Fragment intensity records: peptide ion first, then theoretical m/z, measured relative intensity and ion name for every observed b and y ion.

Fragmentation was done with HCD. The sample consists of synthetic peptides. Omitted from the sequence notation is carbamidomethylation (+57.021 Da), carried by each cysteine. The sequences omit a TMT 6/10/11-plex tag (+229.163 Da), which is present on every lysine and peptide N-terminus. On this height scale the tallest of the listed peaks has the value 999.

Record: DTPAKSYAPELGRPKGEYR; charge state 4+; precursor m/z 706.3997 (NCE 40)
* (175.119, 869) [y1]
* (338.182, 999) [y2]
* (345.197, 899) [b1]
* (446.245, 270) [b2]
* (486.300, 120) [b5 2+]
* (489.782, 50) [y6 2+]
* (524.246, 50) [y4]
* (529.816, 110) [b6 2+]
* (567.833, 30) [y7 2+]
* (596.343, 20) [y8 2+]
* (611.348, 150) [b7 2+]
* (614.335, 90) [b4]
* (646.866, 140) [b8 2+]
* (652.885, 100) [y9 2+]
* (765.933, 60) [y11 2+]
* (793.118, 30) [y17 3+]
* (801.452, 40) [y12 2+]
* (816.456, 40) [b11 2+]
* (844.967, 40) [b12 2+]
* (883.493, 90) [b18 3+]
* (926.499, 40) [y14 2+]
* (978.557, 160) [y6]
* (1140.647, 30) [y16 2+]

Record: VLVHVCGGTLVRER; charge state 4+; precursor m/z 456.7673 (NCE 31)
* (175.119, 131) [y1]
* (304.162, 24) [y2]
* (329.239, 71) [b1]
* (339.729, 404) [b4 2+]
* (349.850, 12) [y9 3+]
* (382.873, 24) [y10 3+]
* (389.263, 48) [b5 2+]
* (428.559, 178) [y11 3+]
* (442.323, 274) [b2]
* (444.257, 214) [y8 2+]
* (469.278, 24) [b6 2+]
* (507.636, 24) [b12 3+]
* (524.272, 999) [y9 2+]
* (526.300, 36) [b8 2+]
* (541.391, 761) [b3]
* (550.650, 24) [b13 3+]
* (559.331, 12) [y4]
* (573.806, 725) [y10 2+]
* (576.823, 48) [b9 2+]
* (642.336, 107) [y11 2+]
* (678.450, 95) [b4]
* (691.870, 12) [y12 2+]
* (748.412, 36) [y13 2+]

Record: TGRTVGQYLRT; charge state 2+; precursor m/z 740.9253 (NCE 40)
* (120.066, 130) [y1]
* (276.167, 413) [y2]
* (331.218, 652) [b1]
* (388.239, 174) [b2]
* (389.251, 261) [y3]
* (401.243, 217) [b6 2+]
* (465.272, 999) [b7 2+]
* (544.340, 326) [b3]
* (546.804, 825) [b8 2+]
* (547.309, 847) [y9 2+]
* (552.314, 174) [y4]
* (603.346, 565) [b9 2+]
* (680.373, 174) [y5]
* (681.396, 630) [b10 2+]
* (737.394, 500) [y6]
* (801.478, 456) [b6]
* (836.462, 565) [y7]
* (929.537, 456) [b7]
* (937.510, 304) [y8]
* (1092.600, 326) [b8]

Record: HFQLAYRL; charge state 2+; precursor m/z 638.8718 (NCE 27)
* (288.203, 170) [y2]
* (367.229, 759) [b1]
* (378.224, 160) [b4 2+]
* (413.742, 210) [b5 2+]
* (451.266, 100) [y3]
* (495.274, 80) [b6 2+]
* (514.298, 300) [b2]
* (522.303, 160) [y4]
* (573.325, 999) [b7 2+]
* (642.356, 180) [b3]
* (755.440, 230) [b4]
* (763.446, 260) [y6]
* (826.477, 320) [b5]
* (910.515, 669) [y7]

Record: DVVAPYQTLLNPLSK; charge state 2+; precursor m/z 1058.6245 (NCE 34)
* (345.197, 330) [b1]
* (376.276, 290) [y1]
* (444.266, 509) [b2]
* (463.308, 190) [y2]
* (543.334, 649) [b3]
* (614.371, 939) [b4]
* (673.445, 999) [y4]
* (787.488, 230) [y5]
* (874.487, 70) [b6]
* (900.572, 100) [y6]
* (1002.546, 100) [b7]
* (1013.656, 50) [y7]
* (1114.703, 60) [y8]
* (1216.677, 80) [b9]
* (1329.762, 70) [b10]
* (1443.804, 90) [b11]
* (1502.878, 200) [y11]
* (1573.915, 90) [y12]

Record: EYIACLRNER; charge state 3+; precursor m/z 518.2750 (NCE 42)
* (175.119, 999) [y1]
* (287.656, 10) [y4 2+]
* (304.162, 50) [y2]
* (344.198, 50) [y5 2+]
* (359.213, 480) [b1]
* (418.204, 160) [y3]
* (424.214, 30) [y6 2+]
* (459.732, 30) [y7 2+]
* (516.274, 40) [y8 2+]
* (522.276, 599) [b2]
* (597.806, 130) [y9 2+]
* (625.332, 20) [b8 2+]
* (635.360, 220) [b3]
* (706.397, 130) [b4]
* (866.428, 30) [b5]
* (918.457, 10) [y7]
* (979.512, 10) [b6]

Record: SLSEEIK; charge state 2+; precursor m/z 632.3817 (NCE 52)
* (317.202, 999) [b1]
* (376.276, 330) [y1]
* (430.286, 330) [b2]
* (489.360, 90) [y2]
* (517.318, 290) [b3]
* (646.361, 320) [b4]
* (775.404, 140) [b5]

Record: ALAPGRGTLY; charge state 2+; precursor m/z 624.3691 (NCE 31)
* (182.081, 90) [y1]
* (295.165, 140) [y2]
* (301.207, 549) [b1]
* (398.256, 470) [b6 2+]
* (414.291, 529) [b2]
* (477.290, 150) [b8 2+]
* (485.328, 999) [b3]
* (533.832, 390) [b9 2+]
* (639.403, 130) [b5]
* (763.410, 779) [y7]
* (834.447, 619) [y8]
* (947.531, 769) [y9]

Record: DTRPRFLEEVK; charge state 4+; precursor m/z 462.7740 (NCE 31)
* (301.677, 10) [b3 2+]
* (345.197, 390) [b1]
* (376.276, 70) [y1]
* (415.570, 20) [b8 3+]
* (458.584, 30) [b9 3+]
* (475.344, 30) [y2]
* (501.966, 999) [y10 3+]
* (604.387, 20) [y3]
* (623.871, 50) [y8 2+]

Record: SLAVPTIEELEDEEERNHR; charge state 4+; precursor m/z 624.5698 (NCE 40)
* (175.119, 270) [y1]
* (291.665, 30) [y4 2+]
* (312.178, 50) [y2]
* (317.202, 110) [b1]
* (356.186, 50) [y5 2+]
* (420.707, 40) [y6 2+]
* (426.221, 50) [y3]
* (430.286, 350) [b2]
* (485.228, 180) [y7 2+]
* (501.323, 999) [b3]
* (542.742, 70) [y8 2+]
* (582.322, 20) [y4]
* (600.392, 549) [b4]
* (607.263, 40) [y9 2+]
* (663.805, 90) [y10 2+]
* (711.365, 20) [y5]
* (728.327, 90) [y11 2+]
* (792.848, 160) [y12 2+]
* (798.492, 70) [b6]
* (840.407, 10) [y6]
* (849.390, 80) [y13 2+]
* (899.914, 70) [y14 2+]
* (948.440, 50) [y15 2+]
* (969.450, 20) [y7]

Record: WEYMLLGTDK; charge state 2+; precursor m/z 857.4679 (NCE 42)
* (376.276, 999) [y1]
* (416.250, 480) [b1]
* (491.303, 160) [y2]
* (545.292, 919) [b2]
* (592.350, 120) [y3]
* (649.372, 390) [y4]
* (708.355, 689) [b3]
* (762.456, 230) [y5]
* (839.396, 639) [b4]
* (875.540, 130) [y6]
* (952.480, 290) [b5]
* (1006.580, 60) [y7]
* (1065.564, 90) [b6]
* (1122.586, 40) [b7]
* (1169.644, 50) [y8]
* (1298.686, 30) [y9]
* (1338.660, 30) [b9]